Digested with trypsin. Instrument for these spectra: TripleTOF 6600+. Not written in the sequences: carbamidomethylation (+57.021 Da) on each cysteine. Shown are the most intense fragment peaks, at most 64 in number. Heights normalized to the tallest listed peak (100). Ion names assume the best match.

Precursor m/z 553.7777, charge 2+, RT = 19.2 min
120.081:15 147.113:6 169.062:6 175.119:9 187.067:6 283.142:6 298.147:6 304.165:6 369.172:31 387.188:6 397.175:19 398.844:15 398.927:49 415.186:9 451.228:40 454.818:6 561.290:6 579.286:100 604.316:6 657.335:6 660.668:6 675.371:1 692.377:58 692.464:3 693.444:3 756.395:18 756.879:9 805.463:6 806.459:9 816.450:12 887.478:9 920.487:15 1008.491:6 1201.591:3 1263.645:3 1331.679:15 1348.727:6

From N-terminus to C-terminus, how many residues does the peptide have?
Residue count: 9.

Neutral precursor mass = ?
A neutral mass of 1105.541 Da follows from (m/z − 1.00728) × 2.

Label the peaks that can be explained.
175.119 is y1+, 304.165 is y2+, 451.228 is y3+, 579.286 is y4+, 692.377 is y5+, 805.463 is y6+, 920.487 is y7+, 415.186 is b4+, 169.062 is b2-H2O+, 397.175 is b4-H2O+, 387.188 is a4+, 120.081 is F immonium

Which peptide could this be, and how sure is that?
EGDIIQFER
Probability correct: 0.99